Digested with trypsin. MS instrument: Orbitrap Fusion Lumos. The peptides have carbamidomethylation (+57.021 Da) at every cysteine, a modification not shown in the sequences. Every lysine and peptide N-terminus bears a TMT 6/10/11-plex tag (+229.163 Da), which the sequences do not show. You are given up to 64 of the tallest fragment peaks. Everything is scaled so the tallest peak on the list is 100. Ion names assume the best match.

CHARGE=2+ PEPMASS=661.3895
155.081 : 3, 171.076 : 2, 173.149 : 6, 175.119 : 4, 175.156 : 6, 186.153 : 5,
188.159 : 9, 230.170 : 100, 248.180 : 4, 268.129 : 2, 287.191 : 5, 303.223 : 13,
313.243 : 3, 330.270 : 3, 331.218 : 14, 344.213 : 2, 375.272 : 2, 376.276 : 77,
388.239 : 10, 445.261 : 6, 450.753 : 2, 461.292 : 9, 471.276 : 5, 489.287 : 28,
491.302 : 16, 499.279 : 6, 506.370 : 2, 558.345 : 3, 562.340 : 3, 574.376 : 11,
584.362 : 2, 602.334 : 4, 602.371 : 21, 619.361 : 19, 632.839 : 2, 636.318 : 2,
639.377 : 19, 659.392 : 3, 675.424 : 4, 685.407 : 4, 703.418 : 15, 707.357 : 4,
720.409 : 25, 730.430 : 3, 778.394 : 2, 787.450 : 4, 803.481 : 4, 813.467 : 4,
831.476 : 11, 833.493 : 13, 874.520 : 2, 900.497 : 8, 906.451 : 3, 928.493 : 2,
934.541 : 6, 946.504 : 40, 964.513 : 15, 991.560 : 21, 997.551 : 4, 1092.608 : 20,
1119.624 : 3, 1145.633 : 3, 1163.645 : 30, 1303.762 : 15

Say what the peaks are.
y1 +K = 376.276; y2 +D = 491.302; y3 +Q = 619.361; y4 +T = 720.409; y5 +L = 833.493; y6 +T = 934.541; y7 +G = 991.560; b1 +T = 331.218; b2 +G = 388.239; b3 +T = 489.287; b4 +L = 602.371; b5 +T = 703.418; b6 +Q = 831.476; b7 +D = 946.504; y3-NH3 = 602.334; b3-H2O = 471.276; b4-H2O = 584.362; b5-H2O = 685.407; b6-H2O = 813.467; b7-H2O = 928.493; a1 = 303.223; a3 = 461.292; a4 = 574.376; a5 = 675.424; a6 = 803.481; intact tag = 230.170

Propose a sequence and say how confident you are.
1) TGTLTQDK, confident